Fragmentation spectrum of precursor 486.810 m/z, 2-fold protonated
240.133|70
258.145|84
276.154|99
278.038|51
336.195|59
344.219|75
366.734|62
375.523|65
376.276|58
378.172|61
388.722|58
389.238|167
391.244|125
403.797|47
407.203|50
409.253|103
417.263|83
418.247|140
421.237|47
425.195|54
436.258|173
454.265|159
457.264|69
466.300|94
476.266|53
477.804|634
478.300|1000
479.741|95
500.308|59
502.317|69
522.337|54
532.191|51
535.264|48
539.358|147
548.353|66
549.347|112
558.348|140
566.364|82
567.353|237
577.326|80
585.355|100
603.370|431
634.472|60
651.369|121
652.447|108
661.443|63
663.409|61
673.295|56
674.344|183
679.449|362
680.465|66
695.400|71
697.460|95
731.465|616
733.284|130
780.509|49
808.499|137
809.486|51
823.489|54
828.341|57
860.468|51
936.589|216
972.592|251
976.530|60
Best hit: QIKTLIEK
Reliability: secure
Modified residues: none
Calculated mass: 971.6015 Da
Matched intensity: 40%
Species: Homo sapiens
Order taken from the database: Q1-I2, E7-K8
What each peak is:
258.145 y2-H2O
276.154 y2
389.238 y3
454.265 b4-NH3
457.264 internal-TLIE
477.804 parent-H2O^2+
502.317 y4
566.364 b5-H2O
567.353 b5-NH3
585.355 y5-H2O
603.370 y5
679.449 b6-H2O
697.460 b6
731.465 y6
808.499 b7-H2O

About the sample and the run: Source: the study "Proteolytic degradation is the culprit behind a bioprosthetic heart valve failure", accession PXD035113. The sample was sourced from Homo sapiens. The protease here was trypsin. Spectrometer: maXis.